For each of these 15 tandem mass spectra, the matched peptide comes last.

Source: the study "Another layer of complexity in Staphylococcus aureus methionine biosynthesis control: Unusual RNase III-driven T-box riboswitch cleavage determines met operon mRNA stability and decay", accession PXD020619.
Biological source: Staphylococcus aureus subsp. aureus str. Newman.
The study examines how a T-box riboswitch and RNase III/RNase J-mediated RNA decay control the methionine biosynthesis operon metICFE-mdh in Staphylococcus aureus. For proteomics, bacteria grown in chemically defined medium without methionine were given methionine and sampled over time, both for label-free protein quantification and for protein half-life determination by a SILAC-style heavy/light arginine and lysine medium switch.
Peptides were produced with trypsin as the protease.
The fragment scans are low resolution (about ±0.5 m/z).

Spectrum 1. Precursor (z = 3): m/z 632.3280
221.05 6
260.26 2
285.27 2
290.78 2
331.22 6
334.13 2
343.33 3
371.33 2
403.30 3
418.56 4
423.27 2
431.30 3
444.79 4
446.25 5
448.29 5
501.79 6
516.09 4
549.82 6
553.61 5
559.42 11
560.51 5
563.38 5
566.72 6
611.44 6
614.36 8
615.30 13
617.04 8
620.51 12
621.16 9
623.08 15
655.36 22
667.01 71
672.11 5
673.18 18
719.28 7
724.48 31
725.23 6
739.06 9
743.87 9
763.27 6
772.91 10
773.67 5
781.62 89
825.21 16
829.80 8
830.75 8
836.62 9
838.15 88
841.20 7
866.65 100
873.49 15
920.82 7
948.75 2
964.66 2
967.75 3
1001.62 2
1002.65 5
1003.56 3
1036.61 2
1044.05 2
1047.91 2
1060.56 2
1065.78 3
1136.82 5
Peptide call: YGLNDPVATQYLHYLK (99%)
Mods: none; Chemical formula: C89H131N21O25; Theoretical neutral mass: 1893.9625 Da; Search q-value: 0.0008; Species: Staphylococcus aureus
Identified fragments: 260.26 [y2] | 423.27 [y3] | 836.62 [y6] | 964.66 [y7] | 1065.78 [y8] | 1136.82 [y9] | 667.01 [y11 2+] | 724.48 [y12 2+] | 781.62 [y13 2+] | 838.15 [y14 2+] | 559.42 [y14 3+] | 866.65 [y15 2+] | 448.29 [b4] | 563.38 [b5] | 655.36 [y5-H2O] | 431.30 [b4-NH3]

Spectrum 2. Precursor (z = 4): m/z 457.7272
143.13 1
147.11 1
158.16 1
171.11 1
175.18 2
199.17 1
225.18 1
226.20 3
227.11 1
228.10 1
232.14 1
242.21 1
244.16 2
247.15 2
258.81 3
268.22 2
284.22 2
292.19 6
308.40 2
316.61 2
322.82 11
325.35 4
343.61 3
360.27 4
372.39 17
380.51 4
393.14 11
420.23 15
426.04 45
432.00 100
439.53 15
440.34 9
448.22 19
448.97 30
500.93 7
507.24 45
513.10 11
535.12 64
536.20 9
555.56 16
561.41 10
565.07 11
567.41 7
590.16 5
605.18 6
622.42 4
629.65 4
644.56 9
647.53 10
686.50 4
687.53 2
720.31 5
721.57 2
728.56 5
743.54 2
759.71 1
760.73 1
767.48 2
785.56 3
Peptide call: YKQDPQSYKDNAKDK (99%)
Mods: none; Chemical formula: C79H122N22O28; Theoretical neutral mass: 1826.8799 Da; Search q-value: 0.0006; Species: Staphylococcus aureus
Identified fragments: 647.53 [y11 2+] | 432.00 [y11 3+] | 513.10 [y13 3+] | 292.19 [b2] | 420.23 [b3] | 316.61 [b5 2+] | 426.04 [y11-H2O 3+] | 507.24 [a4 or y13-H2O 3+] | 535.12 [b4 or y9 2+]

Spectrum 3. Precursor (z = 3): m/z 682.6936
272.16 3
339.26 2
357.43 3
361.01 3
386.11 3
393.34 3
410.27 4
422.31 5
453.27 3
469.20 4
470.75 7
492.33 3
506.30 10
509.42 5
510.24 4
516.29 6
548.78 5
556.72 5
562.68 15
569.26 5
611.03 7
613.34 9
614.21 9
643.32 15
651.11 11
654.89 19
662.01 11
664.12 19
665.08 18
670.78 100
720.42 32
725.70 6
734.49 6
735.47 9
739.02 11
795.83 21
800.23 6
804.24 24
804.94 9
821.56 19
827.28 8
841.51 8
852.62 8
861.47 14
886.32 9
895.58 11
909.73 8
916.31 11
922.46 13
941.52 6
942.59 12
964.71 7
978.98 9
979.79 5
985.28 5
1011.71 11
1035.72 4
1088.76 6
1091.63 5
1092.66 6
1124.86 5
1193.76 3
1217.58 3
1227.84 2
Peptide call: THLFEGVGVALTTPFTNNK (90%)
Mods: none; Chemical formula: C93H144N24O28; Theoretical neutral mass: 2045.0582 Da; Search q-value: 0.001; Species: Staphylococcus aureus
Identified fragments: 720.42 [y6] | 821.56 [y7] | 922.46 [y8] | 1035.72 [y9] | 841.51 [b8] | 470.75 [b9 2+] | 1011.71 [b10] | 506.30 [b10 2+] | 1124.86 [b11] | 613.34 [b12 2+] | 664.12 [b13 2+] | 895.58 [y17-H2O 2+] | 654.89 [b13-H2O 2+]

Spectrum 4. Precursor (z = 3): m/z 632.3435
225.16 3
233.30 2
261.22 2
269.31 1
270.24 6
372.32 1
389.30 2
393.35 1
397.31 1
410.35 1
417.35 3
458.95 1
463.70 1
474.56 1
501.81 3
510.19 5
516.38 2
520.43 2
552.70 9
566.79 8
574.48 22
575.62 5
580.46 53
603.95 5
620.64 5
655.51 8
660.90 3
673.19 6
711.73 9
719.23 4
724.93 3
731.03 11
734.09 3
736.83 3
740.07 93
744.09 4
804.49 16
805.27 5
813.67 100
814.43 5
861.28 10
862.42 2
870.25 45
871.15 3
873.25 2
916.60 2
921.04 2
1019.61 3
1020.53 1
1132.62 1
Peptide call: GVLFGTPTELEIEFSKK (90%)
Mods: none; Chemical formula: C88H139N19O27; Theoretical neutral mass: 1894.0088 Da; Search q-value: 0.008; Species: Staphylococcus aureus
Identified fragments: 660.90 [y11 2+] | 711.73 [y12 2+] | 740.07 [y13 2+] | 813.67 [y14 2+] | 870.25 [y15 2+] | 580.46 [y15 3+] | 270.24 [b3] | 417.35 [b4] | 552.70 [y9-H2O 2+] | 731.03 [y13-H2O 2+] | 804.49 [y14-H2O 2+] | 861.28 [y15-H2O 2+] | 574.48 [y15-H2O 3+] | 389.30 [a4]

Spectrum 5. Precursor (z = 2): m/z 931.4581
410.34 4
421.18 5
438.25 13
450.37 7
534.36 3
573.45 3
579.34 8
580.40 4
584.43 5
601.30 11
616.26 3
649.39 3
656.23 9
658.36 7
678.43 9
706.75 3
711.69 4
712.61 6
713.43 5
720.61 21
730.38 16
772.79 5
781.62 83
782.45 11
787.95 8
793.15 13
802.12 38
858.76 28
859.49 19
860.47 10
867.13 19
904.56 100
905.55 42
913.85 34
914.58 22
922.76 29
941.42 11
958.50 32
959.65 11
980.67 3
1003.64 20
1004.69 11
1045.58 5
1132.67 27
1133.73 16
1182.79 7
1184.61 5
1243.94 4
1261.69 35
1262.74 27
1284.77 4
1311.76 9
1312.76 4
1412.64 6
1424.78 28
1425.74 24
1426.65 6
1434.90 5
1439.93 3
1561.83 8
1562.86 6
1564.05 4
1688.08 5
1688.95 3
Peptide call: NSVHYEEVPEVEFKR (99%)
Mods: none; Chemical formula: C83H124N22O27; Theoretical neutral mass: 1860.9006 Da; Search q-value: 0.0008; Species: Staphylococcus aureus
Identified fragments: 450.37 [y3] | 579.34 [y4] | 678.43 [y5] | 904.56 [y7] | 1003.64 [y8] | 1132.67 [y9] | 1261.69 [y10] | 1424.78 [y11] | 1561.83 [y12] | 781.62 [y12 2+] | 438.25 [b4] | 601.30 [b5] | 730.38 [b6] | 859.49 [b7] | 958.50 [b8] | 1184.61 [b10] | 1412.64 [b12] | 421.18 [b4-NH3] | 584.43 [b5-NH3] | 941.42 [b8-NH3] | 410.34 [a4] | 573.45 [a5] | 922.76 [prec-H2O 2+] | 860.47 [b7 isotope] | 905.55 [y7 isotope] | 959.65 [b8 isotope] | 1004.69 [y8 isotope] | 1133.73 [y9 isotope] | 1262.74 [y10 isotope] | 1425.74 [y11 isotope] | 1562.86 [y12 isotope]

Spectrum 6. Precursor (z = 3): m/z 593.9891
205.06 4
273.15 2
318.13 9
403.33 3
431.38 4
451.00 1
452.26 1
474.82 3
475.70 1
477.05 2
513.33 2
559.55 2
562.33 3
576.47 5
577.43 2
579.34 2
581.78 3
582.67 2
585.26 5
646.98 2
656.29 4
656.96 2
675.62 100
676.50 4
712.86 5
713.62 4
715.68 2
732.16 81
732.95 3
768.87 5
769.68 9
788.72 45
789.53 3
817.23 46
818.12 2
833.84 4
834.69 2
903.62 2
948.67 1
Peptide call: FGILPETEYEINKVK (90%)
Mods: none; Chemical formula: C83H130N18O25; Theoretical neutral mass: 1778.9455 Da; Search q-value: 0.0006
Identified fragments: 562.33 [y9 2+] | 675.62 [y11 2+] | 732.16 [y12 2+] | 788.72 [y13 2+] | 205.06 [b2] | 318.13 [b3] | 431.38 [b4] | 817.23 [y14 2+ or b14 2+]

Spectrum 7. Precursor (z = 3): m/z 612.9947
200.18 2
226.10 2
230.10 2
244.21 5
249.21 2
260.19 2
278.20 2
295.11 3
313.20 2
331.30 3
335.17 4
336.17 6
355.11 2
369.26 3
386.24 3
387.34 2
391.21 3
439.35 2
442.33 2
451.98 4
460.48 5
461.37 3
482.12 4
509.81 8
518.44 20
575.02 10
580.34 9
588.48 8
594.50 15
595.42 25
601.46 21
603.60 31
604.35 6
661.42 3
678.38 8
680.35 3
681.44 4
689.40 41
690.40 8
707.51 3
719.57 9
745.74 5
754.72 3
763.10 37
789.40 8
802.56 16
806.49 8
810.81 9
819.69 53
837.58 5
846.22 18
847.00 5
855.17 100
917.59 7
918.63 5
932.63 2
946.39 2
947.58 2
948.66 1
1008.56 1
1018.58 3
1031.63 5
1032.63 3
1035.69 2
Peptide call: KAISYDKNDITQEAIK (99%)
Mods: none; Chemical formula: C80H133N21O28; Theoretical neutral mass: 1835.9629 Da; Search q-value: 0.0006; Species: Staphylococcus aureus
Identified fragments: 260.19 [y2] | 331.30 [y3] | 460.48 [y4] | 588.48 [y5] | 689.40 [y6] | 802.56 [y7] | 917.59 [y8] | 1031.63 [y9] | 580.34 [y10 2+] | 719.57 [y12 2+] | 763.10 [y13 2+] | 819.69 [y14 2+] | 855.17 [y15 2+] | 200.18 [b2] | 678.38 [b6] | 806.49 [b7] | 518.44 [b9 2+] | 575.02 [b10 2+] | 442.33 [y4-H2O] | 661.42 [b6-NH3] | 1018.58 [b9-NH3] | 789.40 [b14 2+ or b7-NH3] | 846.22 [b15 2+ or y15-H2O 2+] | 690.40 [y6 isotope] | 918.63 [y8 isotope] | 1032.63 [y9 isotope]

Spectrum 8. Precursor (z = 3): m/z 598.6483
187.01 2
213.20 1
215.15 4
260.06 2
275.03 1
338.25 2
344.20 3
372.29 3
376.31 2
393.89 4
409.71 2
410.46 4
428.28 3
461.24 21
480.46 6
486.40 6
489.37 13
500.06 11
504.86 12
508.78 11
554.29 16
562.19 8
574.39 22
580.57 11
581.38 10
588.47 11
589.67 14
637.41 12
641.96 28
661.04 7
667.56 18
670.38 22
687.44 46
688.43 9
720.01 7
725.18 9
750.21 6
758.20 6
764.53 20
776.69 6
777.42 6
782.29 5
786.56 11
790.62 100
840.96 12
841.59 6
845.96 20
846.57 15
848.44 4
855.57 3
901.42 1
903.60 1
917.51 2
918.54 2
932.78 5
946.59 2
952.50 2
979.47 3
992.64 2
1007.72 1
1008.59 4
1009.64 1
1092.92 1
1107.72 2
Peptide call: LTMKYPNC[+57.0215]VLLGEGAK (99%)
Mods: carbamidomethylation on C8; Chemical formula: C79H132N20O23S2; Theoretical neutral mass: 1792.9216 Da; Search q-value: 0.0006; Species: Staphylococcus aureus
Identified fragments: 461.24 [y5] | 574.39 [y6] | 687.44 [y7] | 344.20 [y7 2+] | 786.56 [y8] | 393.89 [y8 2+] | 946.59 [y9] | 661.04 [y12 2+] | 725.18 [y13 2+] | 790.62 [y14 2+] | 840.96 [y15 2+] | 215.15 [b2] | 637.41 [b5] | 848.44 [b7] | 1008.59 [b8] | 504.86 [b8 2+] | 1107.72 [b9] | 554.29 [b9 2+] | 667.56 [b11 2+] | 670.38 [y7-NH3] | 688.43 [y7 isotope] | 1009.64 [b8 isotope]

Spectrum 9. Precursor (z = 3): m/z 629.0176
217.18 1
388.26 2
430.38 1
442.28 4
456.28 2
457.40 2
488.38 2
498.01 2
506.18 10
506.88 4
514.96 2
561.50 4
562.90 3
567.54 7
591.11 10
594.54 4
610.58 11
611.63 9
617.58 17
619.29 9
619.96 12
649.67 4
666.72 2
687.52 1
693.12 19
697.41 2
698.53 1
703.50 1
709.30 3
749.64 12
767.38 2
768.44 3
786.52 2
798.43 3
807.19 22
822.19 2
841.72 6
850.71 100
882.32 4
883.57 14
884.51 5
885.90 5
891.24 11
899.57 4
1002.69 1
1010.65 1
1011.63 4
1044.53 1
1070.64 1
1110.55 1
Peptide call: NASDISTGKKPVEQLGIK (99%)
Mods: none; Chemical formula: C81H141N23O28; Theoretical neutral mass: 1884.0316 Da; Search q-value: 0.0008; Species: Staphylococcus aureus
Identified fragments: 786.52 [y7] | 883.57 [y8] | 442.28 [y8 2+] | 1011.63 [y9] | 506.18 [y9 2+] | 649.67 [y12 2+] | 693.12 [y13 2+] | 749.64 [y14 2+] | 807.19 [y15 2+] | 850.71 [y16 2+] | 567.54 [y16 3+] | 885.90 [y17 2+] | 768.44 [y7-H2O] | 591.11 [b12-H2O 2+ or y17 3+] | 884.51 [y8 isotope]

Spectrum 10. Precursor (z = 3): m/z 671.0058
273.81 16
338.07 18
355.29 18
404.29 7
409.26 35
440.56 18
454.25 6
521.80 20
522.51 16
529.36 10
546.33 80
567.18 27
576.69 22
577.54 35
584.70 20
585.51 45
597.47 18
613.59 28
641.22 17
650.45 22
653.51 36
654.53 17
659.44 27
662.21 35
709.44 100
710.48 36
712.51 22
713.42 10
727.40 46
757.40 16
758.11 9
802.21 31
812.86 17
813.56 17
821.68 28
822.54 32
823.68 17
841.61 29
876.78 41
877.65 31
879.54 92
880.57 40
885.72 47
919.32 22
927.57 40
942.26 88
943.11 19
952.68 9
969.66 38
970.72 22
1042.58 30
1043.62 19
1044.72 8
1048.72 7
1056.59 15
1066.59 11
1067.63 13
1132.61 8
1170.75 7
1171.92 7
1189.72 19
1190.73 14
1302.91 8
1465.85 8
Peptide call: KLQQDVEQYGLYHAYR (99%)
Mods: none; Chemical formula: C91H135N25O27; Theoretical neutral mass: 2009.9959 Da; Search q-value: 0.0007; Species: Staphylococcus aureus
Identified fragments: 409.26 [y3] | 546.33 [y4] | 273.81 [y4 2+] | 709.44 [y5] | 355.29 [y5 2+] | 822.54 [y6] | 879.54 [y7] | 440.56 [y7 2+] | 1042.58 [y8] | 521.80 [y8 2+] | 1170.75 [y9] | 650.45 [y10 2+] | 757.40 [y12 2+] | 821.68 [y13 2+] | 885.72 [y14 2+] | 942.26 [y15 2+] | 712.51 [b6] | 841.61 [b7] | 969.66 [b8] | 1132.61 [b9] | 567.18 [b9 2+] | 1189.72 [b10] | 1465.85 [b12] | 802.21 [b13 2+] | 919.32 [b15 2+] | 529.36 [y4-NH3] | 813.56 [a7] | 710.48 [y5 isotope] | 713.42 [b6 isotope] | 823.68 [y6 isotope] | 880.57 [y7 isotope] | 970.72 [b8 isotope] | 1043.62 [y8 isotope] | 1190.73 [b10 isotope]

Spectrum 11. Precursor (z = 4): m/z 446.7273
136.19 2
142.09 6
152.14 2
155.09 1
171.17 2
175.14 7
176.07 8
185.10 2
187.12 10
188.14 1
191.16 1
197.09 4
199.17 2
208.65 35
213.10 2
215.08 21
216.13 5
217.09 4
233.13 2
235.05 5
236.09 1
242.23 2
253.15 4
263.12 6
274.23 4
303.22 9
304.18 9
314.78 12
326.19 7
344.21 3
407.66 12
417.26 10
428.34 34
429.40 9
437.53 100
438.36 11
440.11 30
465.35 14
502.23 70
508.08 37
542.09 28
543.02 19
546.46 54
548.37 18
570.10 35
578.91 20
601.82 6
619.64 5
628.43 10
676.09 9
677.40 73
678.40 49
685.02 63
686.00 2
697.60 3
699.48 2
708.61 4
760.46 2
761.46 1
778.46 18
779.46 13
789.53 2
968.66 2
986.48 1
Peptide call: FDQSLHGHYAPDIKR (85%) or FDQSLHGHYAPDLKR (10%)
Mods: none; Chemical formula: C80H118N24O23; Theoretical neutral mass: 1782.8802 Da; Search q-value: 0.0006; Species: Staphylococcus aureus
Identified fragments under the best match: 175.14 [y1] | 303.22 [y2] | 152.14 [y2 2+] | 208.65 [y3 2+] | 628.43 [y5] | 314.78 [y5 2+] | 697.60 [y12 2+] | 465.35 [y12 3+] | 508.08 [y13 3+] | 546.46 [y14 3+] | 263.12 [b2] | 578.91 [b10 2+] | 685.02 [b12 2+] | 676.09 [b12-H2O 2+] | 235.05 [a2]

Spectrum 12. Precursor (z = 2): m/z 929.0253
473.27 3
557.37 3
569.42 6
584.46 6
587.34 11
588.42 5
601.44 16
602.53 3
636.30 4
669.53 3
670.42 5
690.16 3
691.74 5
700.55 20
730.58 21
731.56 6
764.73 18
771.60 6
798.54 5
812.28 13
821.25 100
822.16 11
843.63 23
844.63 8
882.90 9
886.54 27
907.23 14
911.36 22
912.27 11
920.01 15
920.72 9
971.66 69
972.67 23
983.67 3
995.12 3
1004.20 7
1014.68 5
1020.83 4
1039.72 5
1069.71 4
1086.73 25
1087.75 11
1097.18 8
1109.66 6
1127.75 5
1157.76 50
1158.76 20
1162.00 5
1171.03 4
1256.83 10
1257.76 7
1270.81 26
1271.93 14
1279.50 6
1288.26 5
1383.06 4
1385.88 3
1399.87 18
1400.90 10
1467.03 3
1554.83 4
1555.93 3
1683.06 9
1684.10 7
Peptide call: TDIKEIADKIEQGIKR (99%)
Mods: none; Chemical formula: C80H141N23O27; Theoretical neutral mass: 1856.0367 Da; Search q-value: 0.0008; Species: Staphylococcus aureus
Identified fragments: 473.27 [y4] | 601.44 [y5] | 730.58 [y6] | 843.63 [y7] | 971.66 [y8] | 1086.73 [y9] | 1157.76 [y10] | 1270.81 [y11] | 1399.87 [y12] | 764.73 [y13 2+] | 821.25 [y14 2+] | 587.34 [b5] | 700.55 [b6] | 771.60 [b7] | 886.54 [b8] | 1014.68 [b9] | 1127.75 [b10] | 1256.83 [b11] | 1554.83 [b14] | 1683.06 [b15] | 584.46 [y5-NH3] | 1069.71 [y9-NH3] | 812.28 [y14-H2O 2+] | 569.42 [b5-H2O] | 1109.66 [b10-H2O] | 920.01 [prec-H2O 2+] | 588.42 [b5 isotope] | 602.53 [y5 isotope] | 731.56 [y6 isotope] | 844.63 [y7 isotope] | 972.67 [y8 isotope] | 1087.75 [y9 isotope] | 1158.76 [y10 isotope] | 1257.76 [b11 isotope] | 1271.93 [y11 isotope] | 1400.90 [y12 isotope] | 1555.93 [b14 isotope] | 1684.10 [b15 isotope]

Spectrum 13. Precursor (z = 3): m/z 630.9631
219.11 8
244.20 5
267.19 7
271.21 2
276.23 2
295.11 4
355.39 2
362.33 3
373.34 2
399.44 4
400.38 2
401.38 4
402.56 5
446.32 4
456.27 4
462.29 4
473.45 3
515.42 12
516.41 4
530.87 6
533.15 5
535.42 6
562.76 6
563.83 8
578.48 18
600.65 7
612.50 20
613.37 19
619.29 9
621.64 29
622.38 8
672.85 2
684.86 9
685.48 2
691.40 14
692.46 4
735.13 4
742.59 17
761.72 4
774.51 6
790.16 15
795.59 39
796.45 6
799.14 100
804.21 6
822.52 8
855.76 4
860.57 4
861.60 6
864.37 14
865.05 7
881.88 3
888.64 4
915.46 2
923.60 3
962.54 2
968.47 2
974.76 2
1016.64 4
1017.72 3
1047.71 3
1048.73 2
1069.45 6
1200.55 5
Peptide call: YMLDRC[+57.0215]ETMLSESKK (99%)
Mods: carbamidomethylation on C6; Chemical formula: C78H131N21O27S3; Theoretical neutral mass: 1889.8685 Da; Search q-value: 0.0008; Species: Staphylococcus aureus
Identified fragments: 362.33 [y3] | 578.48 [y5] | 691.40 [y6] | 822.52 [y7] | 923.60 [y8] | 462.29 [y8 2+] | 684.86 [y11 2+] | 742.59 [y12 2+] | 799.14 [y13 2+] | 295.11 [b2] | 968.47 [b7] | 1069.45 [b8] | 535.42 [b8 2+] | 1200.55 [b9] | 790.16 [y13-H2O 2+] | 267.19 [a2] | 692.46 [y6 isotope]

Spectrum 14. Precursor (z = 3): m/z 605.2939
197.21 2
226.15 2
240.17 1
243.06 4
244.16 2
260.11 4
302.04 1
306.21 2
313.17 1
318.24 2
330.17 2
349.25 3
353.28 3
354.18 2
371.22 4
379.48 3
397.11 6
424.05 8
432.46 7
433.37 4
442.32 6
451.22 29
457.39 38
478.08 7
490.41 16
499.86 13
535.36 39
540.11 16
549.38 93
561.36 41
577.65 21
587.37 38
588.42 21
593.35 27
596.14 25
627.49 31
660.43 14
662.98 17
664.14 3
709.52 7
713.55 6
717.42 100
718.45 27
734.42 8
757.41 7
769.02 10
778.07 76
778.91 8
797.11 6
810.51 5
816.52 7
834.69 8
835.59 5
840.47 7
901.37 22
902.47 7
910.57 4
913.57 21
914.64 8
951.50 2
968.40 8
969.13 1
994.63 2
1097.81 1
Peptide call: VC[+57.0215]HKDTC[+57.0215]PVGVATQNK (99%)
Mods: carbamidomethylation on C2 and carbamidomethylation on C7; Chemical formula: C74H124N24O25S2; Theoretical neutral mass: 1812.8611 Da; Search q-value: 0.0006; Species: Staphylococcus aureus
Identified fragments: 490.41 [y4] | 561.36 [y5] | 660.43 [y6] | 717.42 [y7] | 816.52 [y8] | 913.57 [y9] | 457.39 [y9 2+] | 709.52 [y13 2+] | 778.07 [y14 2+] | 260.11 [b2] | 397.11 [b3] | 901.37 [b7] | 451.22 [b7 2+] | 499.86 [b8 2+] | 549.38 [b9 2+] | 577.65 [b10 2+] | 627.49 [b11 2+] | 662.98 [b12 2+] | 713.55 [b13 2+] | 834.69 [b15 2+] | 718.45 [y7 isotope] | 902.47 [b7 isotope] | 914.64 [y9 isotope]

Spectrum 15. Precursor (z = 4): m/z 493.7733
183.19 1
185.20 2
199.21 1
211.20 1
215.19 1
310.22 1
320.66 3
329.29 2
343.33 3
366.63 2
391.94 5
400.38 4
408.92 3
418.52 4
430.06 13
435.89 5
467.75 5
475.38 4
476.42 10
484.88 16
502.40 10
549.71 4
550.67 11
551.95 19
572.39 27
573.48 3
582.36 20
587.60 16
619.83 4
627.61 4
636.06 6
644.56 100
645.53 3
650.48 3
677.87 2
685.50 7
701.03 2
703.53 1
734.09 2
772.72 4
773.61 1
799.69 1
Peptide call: NKTDLINAVAEQADLTKK (90%)
Mods: none; Chemical formula: C84H146N24O30; Theoretical neutral mass: 1971.0637 Da; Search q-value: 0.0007; Species: Staphylococcus aureus
Identified fragments: 502.40 [y9 2+] | 551.95 [y10 2+] | 587.60 [y11 2+] | 644.56 [y12 2+] | 430.06 [y12 3+] | 701.03 [y13 2+] | 572.39 [b5] | 685.50 [b6] | 343.33 [b6 2+] | 400.38 [b7 2+] | 435.89 [b8 2+] | 476.42 [b9-H2O 2+] | 573.48 [b5 isotope]